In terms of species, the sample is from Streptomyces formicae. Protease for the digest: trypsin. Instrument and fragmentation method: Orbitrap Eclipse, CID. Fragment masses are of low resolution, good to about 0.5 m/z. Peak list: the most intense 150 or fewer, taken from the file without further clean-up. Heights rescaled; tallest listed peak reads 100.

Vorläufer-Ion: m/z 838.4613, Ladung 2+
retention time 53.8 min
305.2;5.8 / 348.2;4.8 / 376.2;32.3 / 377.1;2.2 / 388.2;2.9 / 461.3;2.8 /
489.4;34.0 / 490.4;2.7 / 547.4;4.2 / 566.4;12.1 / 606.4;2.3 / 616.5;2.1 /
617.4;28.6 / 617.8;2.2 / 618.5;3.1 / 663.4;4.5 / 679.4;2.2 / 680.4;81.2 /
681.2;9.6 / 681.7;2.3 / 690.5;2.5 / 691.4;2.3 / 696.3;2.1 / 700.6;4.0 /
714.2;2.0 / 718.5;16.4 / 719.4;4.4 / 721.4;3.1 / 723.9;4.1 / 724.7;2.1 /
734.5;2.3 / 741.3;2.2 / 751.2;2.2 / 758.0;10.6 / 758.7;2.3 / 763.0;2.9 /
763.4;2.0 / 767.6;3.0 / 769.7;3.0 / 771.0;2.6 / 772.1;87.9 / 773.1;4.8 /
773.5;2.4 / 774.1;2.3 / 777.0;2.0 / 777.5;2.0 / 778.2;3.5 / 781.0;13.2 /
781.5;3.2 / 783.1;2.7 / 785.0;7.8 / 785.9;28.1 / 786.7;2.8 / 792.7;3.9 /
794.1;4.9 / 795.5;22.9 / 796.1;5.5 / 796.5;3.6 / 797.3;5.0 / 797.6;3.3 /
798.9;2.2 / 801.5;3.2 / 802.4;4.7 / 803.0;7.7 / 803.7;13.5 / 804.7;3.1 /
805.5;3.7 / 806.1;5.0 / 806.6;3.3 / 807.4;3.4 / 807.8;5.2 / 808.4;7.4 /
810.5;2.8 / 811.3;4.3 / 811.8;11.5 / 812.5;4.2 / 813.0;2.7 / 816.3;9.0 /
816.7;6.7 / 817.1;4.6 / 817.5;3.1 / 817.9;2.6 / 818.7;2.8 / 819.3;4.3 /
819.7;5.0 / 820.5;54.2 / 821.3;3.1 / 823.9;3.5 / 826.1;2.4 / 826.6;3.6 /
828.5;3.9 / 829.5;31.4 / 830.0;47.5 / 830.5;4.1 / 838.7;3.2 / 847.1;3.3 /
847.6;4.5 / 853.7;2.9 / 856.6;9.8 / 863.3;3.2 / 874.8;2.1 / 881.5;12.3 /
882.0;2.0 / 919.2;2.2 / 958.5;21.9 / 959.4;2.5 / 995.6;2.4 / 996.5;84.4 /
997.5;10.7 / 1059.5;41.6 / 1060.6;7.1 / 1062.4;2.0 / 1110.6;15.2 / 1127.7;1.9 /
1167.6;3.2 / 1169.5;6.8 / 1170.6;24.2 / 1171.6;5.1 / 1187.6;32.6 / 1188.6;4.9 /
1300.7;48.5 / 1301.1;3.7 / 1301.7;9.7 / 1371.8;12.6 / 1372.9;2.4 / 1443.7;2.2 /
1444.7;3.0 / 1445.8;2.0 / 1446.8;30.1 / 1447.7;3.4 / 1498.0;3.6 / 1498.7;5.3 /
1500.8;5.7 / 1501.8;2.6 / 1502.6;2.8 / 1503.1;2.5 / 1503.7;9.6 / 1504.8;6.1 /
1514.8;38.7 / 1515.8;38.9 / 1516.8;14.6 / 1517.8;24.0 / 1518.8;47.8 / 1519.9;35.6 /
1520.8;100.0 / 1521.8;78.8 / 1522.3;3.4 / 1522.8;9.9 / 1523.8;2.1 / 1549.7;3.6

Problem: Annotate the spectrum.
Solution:
y2 566.4
y3 680.4
y4 795.5
y5 958.5
y6 1059.5
y7 1187.6
y8 1300.7
b1 376.2
b2 489.4
b3 617.4
b4 718.5
b5 881.5
b6 996.5
b7 1110.6
b8 2+ 772.1
y3-NH3 663.4
y4-H2O 777.5
y7-NH3 1170.6
a1 348.2
a2 461.3
p-H2O 2+ 829.5
b1 M+1 377.1
b2 M+1 490.4
b4 M+1 719.4
y5 M+1 959.4
b6 M+1 997.5
y6 M+1 1060.6
y7-NH3 M+1 1171.6
y7 M+1 1188.6

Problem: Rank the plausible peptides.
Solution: [TMTpro]-AIQTYDNK[TMTpro]D [near certain, 99%]

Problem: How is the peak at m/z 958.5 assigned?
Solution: You are looking at y5 at m/z 958.5, which corresponds to the last 5 residues (YDNKD), charge 1+.